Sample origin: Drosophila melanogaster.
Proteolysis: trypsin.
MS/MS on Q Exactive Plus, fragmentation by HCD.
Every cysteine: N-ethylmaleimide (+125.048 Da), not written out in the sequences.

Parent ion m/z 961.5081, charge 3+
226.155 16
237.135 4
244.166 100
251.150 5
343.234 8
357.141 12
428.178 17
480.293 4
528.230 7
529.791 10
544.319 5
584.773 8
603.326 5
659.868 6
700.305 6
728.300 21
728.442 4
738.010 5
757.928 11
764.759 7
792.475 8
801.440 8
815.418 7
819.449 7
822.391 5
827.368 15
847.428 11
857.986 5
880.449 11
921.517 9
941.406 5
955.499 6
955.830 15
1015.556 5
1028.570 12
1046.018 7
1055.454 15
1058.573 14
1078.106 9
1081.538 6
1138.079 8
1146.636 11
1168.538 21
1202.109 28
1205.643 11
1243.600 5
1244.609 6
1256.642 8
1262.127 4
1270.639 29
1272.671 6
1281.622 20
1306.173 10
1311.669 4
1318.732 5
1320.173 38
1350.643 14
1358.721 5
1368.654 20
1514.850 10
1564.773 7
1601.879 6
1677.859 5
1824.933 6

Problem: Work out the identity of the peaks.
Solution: y2 +PK (244.166) | y3 +V (343.234) | y4 +H (480.293) | y7 +ALQ (792.475) | y8 +E (921.517) | y9 +H (1058.573) | y9++ (529.791) | y10 +F (1205.643) | y10++ (603.326) | y11 +L (1318.732) | y11++ (659.868) | y13 +PV (1514.850) | y13++ (757.928) | y14 +S (1601.879) | y14++ (801.440) | y15++ +L (857.986) | y18++ +NNL (1028.570) | y19++ +V (1078.106) | y20++ +H (1146.636) | b4 (357.141) | b5 +A (428.178) | b7 +YH (728.300) | b8 +V (827.368) | b9 +N (941.406) | b10 +N (1055.454) | b10++ (528.230) | b11 +L (1168.538) | b11++ (584.773) | b12 +L (1281.622) | b13 +S (1368.654) | b15 +PV (1564.773) | b16 +L (1677.859) | b17 +F (1824.933) | b19++ +HE (1046.018) | b20++ +A (1081.538) | b21++ +L (1138.079) | b22++ +Q (1202.109) | b23++ +H (1270.639) | b24++ +V (1320.173) | y2-H2O (226.155) | b13-H2O (1350.643) | b23-NH3++ (1262.127) | b24-NH3++ (1311.669) | a7 (700.305) | precursor-H2O+++ (955.499) | precursor-NH3+++ (955.830) | int HV (237.135)

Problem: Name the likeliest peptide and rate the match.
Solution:
* [-17.0265]-QSSAAYHVNNLLSPVLFHEALQHVPK, good, 90%

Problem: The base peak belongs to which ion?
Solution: Ion: y2. m/z: 244.166. Corresponds to the last 2 residues (PK), charge 1+.

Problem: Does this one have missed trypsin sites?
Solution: Count: 0.